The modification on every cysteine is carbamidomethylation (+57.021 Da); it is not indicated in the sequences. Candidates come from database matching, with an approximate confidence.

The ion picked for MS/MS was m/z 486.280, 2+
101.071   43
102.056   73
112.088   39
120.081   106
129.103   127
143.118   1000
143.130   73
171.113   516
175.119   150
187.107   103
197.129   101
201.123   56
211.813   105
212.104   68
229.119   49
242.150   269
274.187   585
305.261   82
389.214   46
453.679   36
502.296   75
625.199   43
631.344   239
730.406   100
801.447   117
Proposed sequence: GLAVEIDVR
Match probability: 0.99
PTMs: none; Molecular formula: C42H74N12O14; Calculated monoisotopic mass: 970.5447 Da; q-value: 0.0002; From protein: BON domain-containing protein (osmY3, Q0KA54); Residues: 62-70; Measured neutral mass: 970.545 Da
Peak annotations:
102.056,immonium E
112.088,immonium R-NH3
143.118,a2
171.113,b2
175.119,y1
201.123,VE-CO internal
229.119,VE internal
242.150,b3
274.187,y2
389.214,y3
502.296,y4
631.344,y5
730.406,y6
801.447,y7

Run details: The sample analysed here came from Cupriavidus necator H16. Protein digestion was performed with trypsin. Analysis was carried out on Q Exactive HF. Fragment m/z values are singly charged equivalents where a charge could be assigned, and as recorded otherwise.